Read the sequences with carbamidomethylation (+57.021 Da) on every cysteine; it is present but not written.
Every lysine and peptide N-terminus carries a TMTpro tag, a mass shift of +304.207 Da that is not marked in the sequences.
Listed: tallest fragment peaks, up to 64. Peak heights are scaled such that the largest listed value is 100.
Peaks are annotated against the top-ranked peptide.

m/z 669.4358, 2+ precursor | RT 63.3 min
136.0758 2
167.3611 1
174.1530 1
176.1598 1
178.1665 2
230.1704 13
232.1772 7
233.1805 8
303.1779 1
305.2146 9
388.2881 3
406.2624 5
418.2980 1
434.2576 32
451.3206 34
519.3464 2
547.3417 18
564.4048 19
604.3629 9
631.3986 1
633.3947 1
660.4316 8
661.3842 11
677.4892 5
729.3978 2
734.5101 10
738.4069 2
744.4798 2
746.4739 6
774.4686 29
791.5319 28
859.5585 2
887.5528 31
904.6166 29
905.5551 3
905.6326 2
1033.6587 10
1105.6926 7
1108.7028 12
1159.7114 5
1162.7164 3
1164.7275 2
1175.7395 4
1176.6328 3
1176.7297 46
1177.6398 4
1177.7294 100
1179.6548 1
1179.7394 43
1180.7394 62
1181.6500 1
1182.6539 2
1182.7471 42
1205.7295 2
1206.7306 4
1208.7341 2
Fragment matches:
305.2146	intact tag
406.2624	a1
434.2576	b1
451.3206	y1
519.3464	a2
547.3417	b2
564.4048	y2
604.3629	b3
660.4316	precursor-H2O^2
661.3842	b4
677.4892	y3
734.5101	y4
746.4739	a5
774.4686	b5
791.5319	y5
859.5585	a6
887.5528	b6
904.6166	y6
Peptide call: ELGGILK
Match probability: 75%
Other candidates: ELGGLLK, 25%
I/L variants: identical fragment masses.
Measured neutral mass: 1336.857 Da

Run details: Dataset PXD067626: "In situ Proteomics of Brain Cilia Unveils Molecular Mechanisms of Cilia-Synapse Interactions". Sample: Mus musculus. The peptides result from digestion with trypsin. Method used for fragmentation: HCD.